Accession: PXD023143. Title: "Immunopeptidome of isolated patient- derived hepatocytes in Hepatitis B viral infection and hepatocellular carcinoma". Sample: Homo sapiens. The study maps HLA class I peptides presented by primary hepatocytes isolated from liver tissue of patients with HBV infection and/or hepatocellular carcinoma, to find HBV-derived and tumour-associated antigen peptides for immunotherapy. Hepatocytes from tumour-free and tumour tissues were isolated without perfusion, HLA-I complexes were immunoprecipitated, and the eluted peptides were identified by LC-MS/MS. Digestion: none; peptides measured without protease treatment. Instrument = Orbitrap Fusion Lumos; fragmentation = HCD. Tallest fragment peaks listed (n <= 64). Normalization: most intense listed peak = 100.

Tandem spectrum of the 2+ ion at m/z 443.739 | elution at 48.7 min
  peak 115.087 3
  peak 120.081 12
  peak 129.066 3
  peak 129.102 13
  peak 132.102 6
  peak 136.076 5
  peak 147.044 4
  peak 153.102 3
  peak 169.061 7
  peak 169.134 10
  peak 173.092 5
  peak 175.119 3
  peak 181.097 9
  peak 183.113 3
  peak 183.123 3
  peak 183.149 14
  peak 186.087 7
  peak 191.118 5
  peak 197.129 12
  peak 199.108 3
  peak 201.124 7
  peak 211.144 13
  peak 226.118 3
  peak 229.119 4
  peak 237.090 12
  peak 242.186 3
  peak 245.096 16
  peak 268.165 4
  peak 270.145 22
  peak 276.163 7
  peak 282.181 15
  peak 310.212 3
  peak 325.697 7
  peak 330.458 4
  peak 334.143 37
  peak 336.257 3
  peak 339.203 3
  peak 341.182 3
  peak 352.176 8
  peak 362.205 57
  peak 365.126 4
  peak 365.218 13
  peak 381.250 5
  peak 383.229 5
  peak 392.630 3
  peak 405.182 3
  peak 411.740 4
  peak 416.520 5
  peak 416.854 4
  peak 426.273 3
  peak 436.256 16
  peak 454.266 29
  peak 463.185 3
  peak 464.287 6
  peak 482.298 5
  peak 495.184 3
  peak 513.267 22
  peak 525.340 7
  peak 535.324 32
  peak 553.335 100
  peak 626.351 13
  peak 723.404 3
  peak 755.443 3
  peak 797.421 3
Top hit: VPLATAPM(+15.99)A
Confidence: 98%
PTMs: oxidation on M8; Elemental formula: C39H67N9O12S; Theoretical neutral mass: 885.4630 Da; Explained intensity: 55%; Backbone bonds with an ion: 7 of 8; Organism: Homo sapiens; Observed mass: 885.463 Da; Order not shown by the fragments: V1-P2
Annotation:
- a2, 169.134
- y2-CH4SO, 173.092
- b2, 197.129
- y2, 237.090
- y3-CH4SO, 270.145
- PLA internal, 282.181
- b3, 310.212
- y3, 334.143
- y4-CH4SO, 341.182
- b4, 381.250
- PLAT internal, 383.229
- y4, 405.182
- precursor-CH4SO++, 411.740
- PLATA internal, 454.266
- b5-H2O, 464.287
- b5, 482.298
- y6-CH4SO, 513.267
- a6, 525.340
- b6-H2O, 535.324
- b6, 553.335
- y7-CH4SO, 626.351
- y8-CH4SO, 723.404
- b8, 797.421